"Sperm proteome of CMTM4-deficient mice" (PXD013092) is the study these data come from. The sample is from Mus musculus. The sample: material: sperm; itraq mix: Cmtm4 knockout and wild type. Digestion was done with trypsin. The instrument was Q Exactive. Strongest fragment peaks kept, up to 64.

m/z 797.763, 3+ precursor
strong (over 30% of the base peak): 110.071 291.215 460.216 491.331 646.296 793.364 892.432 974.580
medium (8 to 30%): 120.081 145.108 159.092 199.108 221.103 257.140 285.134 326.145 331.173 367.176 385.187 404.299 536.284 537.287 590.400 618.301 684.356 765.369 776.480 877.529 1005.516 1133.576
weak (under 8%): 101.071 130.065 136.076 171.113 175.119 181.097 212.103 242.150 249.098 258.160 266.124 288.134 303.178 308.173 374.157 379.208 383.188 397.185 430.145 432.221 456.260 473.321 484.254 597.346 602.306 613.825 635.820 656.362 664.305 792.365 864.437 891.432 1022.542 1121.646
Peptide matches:
1) [+144.1021]-GEEWFVLQHFPTWVSLK[+144.1021]	99%
Elemental formula: C111[13C]6H167N25[15N]2O27
Monoisotopic mass: 2390.2667 Da
Share of listed intensity explained: 84%
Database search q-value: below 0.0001
Protein match: Fascin-3 (Fscn3, Q9QXW4)
Neutral mass: 2390.267 Da
Stretches of unproven order: G1-E2
Fragment annotation:
- 793.364: b5
- 110.071: imm(H)
- 892.432: b6
- 646.296: b4
- 491.331: y3
- 291.215: y1
- 460.216: b3
- 974.580: y7
- 404.299: y2
- 1005.516: b7
- 590.400: y4
- 159.092: imm(W)
- 765.369: a5
- 618.301: a4
- 120.081: imm(F)
- 1133.576: b8
- 257.140: internal HF-CO
- 776.480: y5
- 367.176: internal PTW-H2O
- 385.187: internal PTW
- 331.173: b2
- 285.134: internal HF
- 199.108: internal PT
- 877.529: y6
- 145.108: cleaved tag
- 1022.542: y15-NH3++
- 635.820: b9++
- 864.437: a6
- 101.071: imm(Q)
- 1121.646: y8
- 242.150: internal LQ
- 171.113: internal PT-CO
- 288.134: internal TW
- 432.221: a3
- 473.321: y3-H2O
- 181.097: internal PT-H2O
- 484.254: internal PTWV
- 379.208: internal LQH
- 266.124: internal QH
- 303.178: a2